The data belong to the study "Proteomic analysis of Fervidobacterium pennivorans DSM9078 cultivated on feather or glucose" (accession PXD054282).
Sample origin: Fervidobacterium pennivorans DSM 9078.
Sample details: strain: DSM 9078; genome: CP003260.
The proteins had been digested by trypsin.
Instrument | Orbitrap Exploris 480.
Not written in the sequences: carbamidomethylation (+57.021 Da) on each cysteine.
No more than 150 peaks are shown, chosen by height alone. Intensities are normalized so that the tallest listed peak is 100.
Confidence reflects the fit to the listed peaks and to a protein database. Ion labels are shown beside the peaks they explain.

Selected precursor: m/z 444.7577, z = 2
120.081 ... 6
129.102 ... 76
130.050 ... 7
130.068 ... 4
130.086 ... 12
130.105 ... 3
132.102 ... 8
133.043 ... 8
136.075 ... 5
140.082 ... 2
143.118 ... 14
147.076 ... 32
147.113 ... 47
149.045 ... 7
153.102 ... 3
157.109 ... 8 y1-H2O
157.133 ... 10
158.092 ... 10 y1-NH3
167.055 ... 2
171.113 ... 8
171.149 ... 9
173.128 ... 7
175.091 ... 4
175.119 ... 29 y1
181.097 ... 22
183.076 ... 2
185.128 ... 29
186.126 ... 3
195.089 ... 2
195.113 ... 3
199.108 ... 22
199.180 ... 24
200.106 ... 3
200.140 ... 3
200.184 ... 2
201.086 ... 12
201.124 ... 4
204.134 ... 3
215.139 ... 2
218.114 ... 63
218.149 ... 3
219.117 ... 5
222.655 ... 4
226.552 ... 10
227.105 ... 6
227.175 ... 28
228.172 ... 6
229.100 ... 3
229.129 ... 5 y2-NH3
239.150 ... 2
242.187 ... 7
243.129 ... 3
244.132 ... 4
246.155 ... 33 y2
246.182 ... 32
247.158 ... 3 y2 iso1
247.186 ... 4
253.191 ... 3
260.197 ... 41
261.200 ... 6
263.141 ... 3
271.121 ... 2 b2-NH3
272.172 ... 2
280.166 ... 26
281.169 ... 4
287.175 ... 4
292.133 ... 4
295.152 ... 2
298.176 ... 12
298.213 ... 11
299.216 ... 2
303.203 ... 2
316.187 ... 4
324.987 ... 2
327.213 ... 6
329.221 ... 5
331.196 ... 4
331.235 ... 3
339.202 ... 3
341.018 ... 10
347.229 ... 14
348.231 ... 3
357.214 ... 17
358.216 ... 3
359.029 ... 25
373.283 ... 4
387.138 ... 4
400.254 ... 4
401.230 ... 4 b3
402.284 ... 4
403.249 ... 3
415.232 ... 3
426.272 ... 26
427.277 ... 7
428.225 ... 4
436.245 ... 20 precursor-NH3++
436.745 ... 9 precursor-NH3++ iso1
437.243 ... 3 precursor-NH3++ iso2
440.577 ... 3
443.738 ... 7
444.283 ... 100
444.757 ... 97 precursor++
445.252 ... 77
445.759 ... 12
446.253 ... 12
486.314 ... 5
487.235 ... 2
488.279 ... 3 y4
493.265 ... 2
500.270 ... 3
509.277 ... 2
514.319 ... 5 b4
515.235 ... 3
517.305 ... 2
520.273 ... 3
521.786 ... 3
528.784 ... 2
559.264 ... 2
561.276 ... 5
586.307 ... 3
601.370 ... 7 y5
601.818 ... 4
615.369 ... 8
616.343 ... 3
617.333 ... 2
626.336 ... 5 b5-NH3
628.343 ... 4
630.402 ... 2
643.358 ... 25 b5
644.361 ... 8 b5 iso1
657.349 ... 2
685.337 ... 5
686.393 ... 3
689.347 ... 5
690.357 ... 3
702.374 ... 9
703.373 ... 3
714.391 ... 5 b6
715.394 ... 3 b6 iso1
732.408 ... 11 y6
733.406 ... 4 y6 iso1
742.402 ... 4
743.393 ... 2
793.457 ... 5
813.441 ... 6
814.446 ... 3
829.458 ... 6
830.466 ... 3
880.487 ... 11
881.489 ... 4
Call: RMIIEAR (confidence 99%)
PTMs: none
Calculated monoisotopic mass: 887.5011 Da
Precursor error: -0.3 ppm
Matched intensity: 20%
Backbone bonds with an ion: 6 of 6
Protein match: Ribonuclease Y (rny, H9UDW2)